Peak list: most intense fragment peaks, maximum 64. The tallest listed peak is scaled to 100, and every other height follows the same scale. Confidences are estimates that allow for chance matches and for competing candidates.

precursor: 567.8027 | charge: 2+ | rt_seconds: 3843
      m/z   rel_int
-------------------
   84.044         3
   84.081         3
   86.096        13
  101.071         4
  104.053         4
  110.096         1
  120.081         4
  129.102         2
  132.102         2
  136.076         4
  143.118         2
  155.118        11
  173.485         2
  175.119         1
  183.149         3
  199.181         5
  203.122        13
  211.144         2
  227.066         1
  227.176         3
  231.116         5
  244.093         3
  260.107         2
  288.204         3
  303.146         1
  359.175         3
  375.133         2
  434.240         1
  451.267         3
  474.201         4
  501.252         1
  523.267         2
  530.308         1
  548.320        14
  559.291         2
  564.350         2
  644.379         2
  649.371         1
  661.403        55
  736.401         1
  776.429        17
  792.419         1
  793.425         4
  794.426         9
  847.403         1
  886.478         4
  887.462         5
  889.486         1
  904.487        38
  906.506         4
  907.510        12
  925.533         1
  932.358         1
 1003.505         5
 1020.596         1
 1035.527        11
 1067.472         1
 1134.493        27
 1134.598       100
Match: VMQDPIYRI
Match confidence: secure, 99%
Mods: none | Bond coverage: 8 of 8 | Protein match: Carboxyl-terminal PDZ ligand of neuronal nitric oxide synthase protein (NOS1AP, O75052) | Position in protein: 108-116 | Protein's organism: Homo sapiens | Precursor neutral mass: 1133.591 Da | Residues the ladder does not order: none
Peak annotations:
imm(Q-NH3): 84.044
imm(L/I): 86.096
imm(Q): 101.071
imm(M): 104.053
y1: 132.102
imm(Y): 136.076
int(PI-CO): 183.149
a2: 203.122
int(PI): 211.144
b2: 231.116
int(QD): 244.093
int(MQ): 260.107
y2: 288.204
b3: 359.175
int(MQD): 375.133
y3-NH3: 434.240
y3: 451.267
b4: 474.201
int(PIYR): 530.308
precursor-NH3(2+): 559.291
y4: 564.350
y5-NH3: 644.379
y5: 661.403
y6: 776.429
b7: 847.403
y7-H2O: 886.478
y7-NH3: 887.462
y7: 904.487
b8: 1003.505
y8: 1035.527
precursor: 1134.598

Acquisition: The biological material was derived from Homo sapiens. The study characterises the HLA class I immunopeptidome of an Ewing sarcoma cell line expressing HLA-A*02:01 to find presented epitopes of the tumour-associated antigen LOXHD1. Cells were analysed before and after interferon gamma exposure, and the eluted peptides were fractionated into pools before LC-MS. Recorded for this sample: run type: fraction series; strain: SK-N-MC expressing HLA-A*02:01; material: cells; health: Ewing sarcoma; treatment: untreated; extract: HLA class I peptides (bb7.2 immunoprecipitation); fraction: 3. A protease was not used on the sample before the peptides were measured. Run on Orbitrap Fusion.